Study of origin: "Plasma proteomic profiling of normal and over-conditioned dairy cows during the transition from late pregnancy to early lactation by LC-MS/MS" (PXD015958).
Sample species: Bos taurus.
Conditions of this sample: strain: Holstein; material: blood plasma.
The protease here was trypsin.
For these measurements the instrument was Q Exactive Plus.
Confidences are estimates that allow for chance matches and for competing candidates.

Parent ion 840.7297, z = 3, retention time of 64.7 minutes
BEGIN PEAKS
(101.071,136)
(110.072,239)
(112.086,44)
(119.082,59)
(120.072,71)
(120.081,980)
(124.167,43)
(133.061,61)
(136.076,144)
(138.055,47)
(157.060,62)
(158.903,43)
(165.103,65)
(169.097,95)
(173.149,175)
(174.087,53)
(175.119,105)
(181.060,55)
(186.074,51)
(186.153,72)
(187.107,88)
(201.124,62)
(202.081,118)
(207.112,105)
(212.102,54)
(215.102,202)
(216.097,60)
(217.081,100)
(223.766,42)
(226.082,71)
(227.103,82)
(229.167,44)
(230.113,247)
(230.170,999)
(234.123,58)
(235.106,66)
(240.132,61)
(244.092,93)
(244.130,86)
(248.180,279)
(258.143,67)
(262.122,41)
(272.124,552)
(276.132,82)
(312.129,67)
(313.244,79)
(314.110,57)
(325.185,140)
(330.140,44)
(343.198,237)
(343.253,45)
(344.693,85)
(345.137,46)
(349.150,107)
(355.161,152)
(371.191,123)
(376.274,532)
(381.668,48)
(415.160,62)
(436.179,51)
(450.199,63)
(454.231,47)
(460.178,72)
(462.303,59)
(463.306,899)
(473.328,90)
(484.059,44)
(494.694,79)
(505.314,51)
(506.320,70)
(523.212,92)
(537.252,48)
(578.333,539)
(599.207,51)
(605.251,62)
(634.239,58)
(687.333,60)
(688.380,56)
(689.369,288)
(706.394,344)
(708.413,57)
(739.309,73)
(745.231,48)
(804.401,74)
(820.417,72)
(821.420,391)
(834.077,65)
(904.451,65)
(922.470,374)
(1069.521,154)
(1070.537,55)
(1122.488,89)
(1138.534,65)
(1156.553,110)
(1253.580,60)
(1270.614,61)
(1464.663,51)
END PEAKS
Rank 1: VDGVTQSSSNFQNSFTDQDSK[TMT6plex]
Estimated confidence: confident, 99%
Alternatives: none found
PTMs: a TMT 6/10/11-plex tag on K21
Molecular formula: C102[13C]4H163N28[15N]O42
Precursor error: +2.3 ppm
Share of listed intensity explained: 70%
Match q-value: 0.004
Neutral mass: 2519.167 Da
Residues the ladder does not order: V1-D2, T5-S7, S8-F11
Peak annotations: {"imm Q": 101.071, "imm F": 120.081, "internal SN-CO": 174.087, "a2": 187.107, "internal VT": 201.124, "internal SN": 202.081, "internal SF-CO": 207.112, "internal TQ-H2O": 212.102, "b2": 215.102, "internal QS": 216.097, "internal TD": 217.081, "internal TQ": 230.113, "cleaved tag": 230.170, "internal SF": 235.106, "internal GVT-H2O": 240.132, "internal DQ": 244.092, "a3": 244.130, "internal GVT": 258.143, "b3": 272.124, "internal FQ": 276.132, "internal QNS-H2O": 312.129, "internal QNS": 330.140, "a4": 343.198, "y4-H2O^2": 344.693, "internal TDQ": 345.137, "internal SNF": 349.150, "b4": 371.191, "y1": 376.274, "internal SSNF": 436.179, "internal NSFT": 450.199, "b5-H2O": 454.231, "y2": 463.306, "y3": 578.333, "b7": 687.333, "y4-H2O": 688.380, "y4-NH3": 689.369, "y4": 706.394, "y5-NH3": 804.401, "y5": 821.420, "y6-H2O": 904.451, "y6": 922.470, "y7": 1069.521, "b11": 1122.488, "y8": 1156.553, "y9-NH3": 1253.580, "y9": 1270.614}